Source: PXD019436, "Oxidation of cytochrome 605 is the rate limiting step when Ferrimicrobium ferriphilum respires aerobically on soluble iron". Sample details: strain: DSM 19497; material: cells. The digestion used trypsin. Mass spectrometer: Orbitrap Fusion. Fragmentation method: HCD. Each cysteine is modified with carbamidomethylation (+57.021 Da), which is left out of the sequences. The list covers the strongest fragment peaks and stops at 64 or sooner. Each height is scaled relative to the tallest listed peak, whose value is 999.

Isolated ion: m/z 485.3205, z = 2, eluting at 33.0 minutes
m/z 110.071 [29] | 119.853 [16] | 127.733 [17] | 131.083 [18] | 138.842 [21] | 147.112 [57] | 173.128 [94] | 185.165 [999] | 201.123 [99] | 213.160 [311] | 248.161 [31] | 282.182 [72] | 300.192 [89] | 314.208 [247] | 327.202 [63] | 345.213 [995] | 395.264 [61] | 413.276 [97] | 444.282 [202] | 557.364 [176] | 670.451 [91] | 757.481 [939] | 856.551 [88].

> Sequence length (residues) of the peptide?
Peptide length = 9 residues.

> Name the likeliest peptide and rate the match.
LVSIIVPTK 0.99

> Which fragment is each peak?
y1 at 147.11; internal SI-CO at 173.13; a2 at 185.17; internal SI at 201.12; b2 at 213.16; y2 at 248.16; b3-H2O at 282.18; b3 at 300.19; internal SII at 314.21; y3-H2O at 327.20; y3 at 345.21; b4-H2O at 395.26; b4 at 413.28; y4 at 444.28; y5 at 557.36; y6 at 670.45; y7 at 757.48; y8 at 856.55